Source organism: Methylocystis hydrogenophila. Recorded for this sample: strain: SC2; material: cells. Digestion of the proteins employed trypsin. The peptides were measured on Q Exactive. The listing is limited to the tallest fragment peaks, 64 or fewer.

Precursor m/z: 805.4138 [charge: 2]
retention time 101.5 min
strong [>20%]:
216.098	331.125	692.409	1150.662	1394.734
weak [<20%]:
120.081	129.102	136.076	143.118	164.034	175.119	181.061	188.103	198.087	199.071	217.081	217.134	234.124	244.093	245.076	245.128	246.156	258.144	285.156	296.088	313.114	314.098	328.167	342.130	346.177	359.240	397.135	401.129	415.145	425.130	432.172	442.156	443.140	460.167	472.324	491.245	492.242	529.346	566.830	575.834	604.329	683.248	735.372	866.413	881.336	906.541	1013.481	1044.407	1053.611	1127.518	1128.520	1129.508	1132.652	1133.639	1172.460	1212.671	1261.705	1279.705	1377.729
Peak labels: 120.08 immonium F | 136.08 immonium Y | 175.12 y1 | 188.10 a2 | 198.09 b2-H2O | 199.07 b2-NH3 | 216.10 b2 | 217.08 int. DE-CO | 217.13 int. PF-CO | 244.09 int. QD | 245.08 int. DE | 245.13 int. PF | 246.16 y2 | 313.11 b3-H2O | 314.10 b3-NH3 | 328.17 int. PFT-H2O | 331.13 b3 | 342.13 int. DEP | 346.18 int. PFT | 359.24 y3 | 432.17 a4 | 442.16 b4-H2O | 443.14 b4-NH3 | 460.17 b4 | 472.32 y4 | 529.35 y5 | 566.83 y10-H2O^2 | 575.83 y10^2 | 692.41 y6 | 906.54 y8 | 1053.61 y9 | 1132.65 y10-H2O | 1133.64 y10-NH3 | 1150.66 y10 | 1261.71 y11-H2O | 1279.71 y11 | 1394.73 y12
Likeliest peptide: SQDEPFTLYGLIAR [secure, 99%]
Mods: none
Calculated mass: 1608.8148 Da
Precursor mass error: -1.1 ppm
Cleavages seen: 11 of 13
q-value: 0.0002
Probable second peptide in the scan: TPHDEWDYAGINFMMLSEQK/3 at m/z 804.69, with 491.25 y4 | 604.33 y5 | 735.37 y6 | 866.41 y7 | 1013.48 y8 | 1044.41 b8 | 1127.52 y9 | 1172.46 b10